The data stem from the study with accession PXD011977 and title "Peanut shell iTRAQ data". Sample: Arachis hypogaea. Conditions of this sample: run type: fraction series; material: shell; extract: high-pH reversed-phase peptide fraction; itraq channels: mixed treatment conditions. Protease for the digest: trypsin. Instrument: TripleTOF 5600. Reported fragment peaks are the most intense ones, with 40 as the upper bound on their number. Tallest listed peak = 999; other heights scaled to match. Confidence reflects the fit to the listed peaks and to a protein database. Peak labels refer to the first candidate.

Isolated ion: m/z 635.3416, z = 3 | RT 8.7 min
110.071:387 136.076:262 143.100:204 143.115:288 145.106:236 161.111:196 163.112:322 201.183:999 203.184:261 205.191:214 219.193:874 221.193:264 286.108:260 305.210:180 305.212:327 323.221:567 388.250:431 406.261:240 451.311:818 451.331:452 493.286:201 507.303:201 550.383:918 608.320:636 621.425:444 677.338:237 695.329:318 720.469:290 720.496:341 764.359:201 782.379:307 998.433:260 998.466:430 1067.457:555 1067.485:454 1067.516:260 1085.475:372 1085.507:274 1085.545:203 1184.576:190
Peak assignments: 451.311 y1, 550.383 y2, 621.425 y3, 720.496 y4, 406.261 b1, 493.286 b2, 608.320 b3, 782.379 b5, 998.466 b7, 1085.475 b8, 1184.576 b9, 677.338 b4-H2O, 764.359 b5-H2O, 1067.485 b8-H2O, 305.212 whole tag
Assignment: [+304.2054]-TSDSSTDSVVAVK[+304.2054]
Confidence: 0.99
Alternatives: n/a
Chemical formula: C66[13C]14H138N20[15N]2O30
Theoretical neutral mass: 1903.0360 Da
Precursor error: -17.3 ppm
Matched intensity: 41%
Backbone bonds with an ion: 10 of 12
From protein: Uncharacterized protein (Ahy_A02g007510, A0A445ECE1)
Neutral mass: 1903.003 Da
Order taken from the database: T6-D7